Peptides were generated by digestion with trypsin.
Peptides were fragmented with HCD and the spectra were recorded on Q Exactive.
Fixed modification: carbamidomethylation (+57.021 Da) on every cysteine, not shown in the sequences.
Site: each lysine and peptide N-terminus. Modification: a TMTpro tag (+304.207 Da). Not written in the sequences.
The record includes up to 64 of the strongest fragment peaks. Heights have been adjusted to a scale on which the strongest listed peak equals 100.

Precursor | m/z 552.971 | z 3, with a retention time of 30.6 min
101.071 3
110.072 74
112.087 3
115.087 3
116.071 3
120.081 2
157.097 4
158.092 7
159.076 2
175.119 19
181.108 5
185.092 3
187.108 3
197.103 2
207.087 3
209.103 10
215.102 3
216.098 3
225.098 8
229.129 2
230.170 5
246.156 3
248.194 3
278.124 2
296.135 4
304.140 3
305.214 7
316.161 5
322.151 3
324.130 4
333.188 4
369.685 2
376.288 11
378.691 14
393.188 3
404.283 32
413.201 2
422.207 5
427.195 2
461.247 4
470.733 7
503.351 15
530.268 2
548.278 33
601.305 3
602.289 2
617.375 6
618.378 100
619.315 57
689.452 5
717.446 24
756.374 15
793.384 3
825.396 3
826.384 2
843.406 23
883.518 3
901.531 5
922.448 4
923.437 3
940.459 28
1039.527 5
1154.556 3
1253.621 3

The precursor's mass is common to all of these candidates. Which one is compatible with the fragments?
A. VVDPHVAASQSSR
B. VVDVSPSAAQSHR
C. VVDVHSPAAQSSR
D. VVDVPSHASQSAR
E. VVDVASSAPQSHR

Answer: D
Number of matched b and y ions: 7 for A, 13 for B, 12 for C, 20 for D and 10 for E.

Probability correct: 99%
Interpreted peaks: imm. Q 101.071, imm. H 110.072, imm. R-17 112.087, internal PS-28 157.097, y1-17 158.092, internal AS 159.076, y1 175.119, internal HA-28 181.108, internal PS 185.092, internal VD-28 187.108, internal SH-28 197.103, internal SH-18 207.087, internal HA 209.103, internal VD 215.102, internal SQ 216.098, internal SH 225.098, y2-17 229.129, y2 246.156, internal SHA-18 278.124, internal SHA 296.135, internal PSH-18 304.140, tag ion 305.214, y3-17 316.161, internal PSH 322.151, y3 333.188, y7-18^2 369.685, a1 376.288, y7^2 378.691, internal PSHA 393.188, b1 404.283, y8-18^2 413.201, y8^2 422.207, y4 461.247, y9^2 470.733, b2 503.351, y5-18 530.268, y5 548.278, y6-18 601.305, y6-17 602.289, b3 618.378, y6 619.315, a4 689.452, b4 717.446, y7 756.374, y8-18 825.396, y8-17 826.384, y8 843.406, b6-18 883.518, b6 901.531, y9-18 922.448, y9-17 923.437, y9 940.459, y10 1039.527, y11 1154.556, y12 1253.621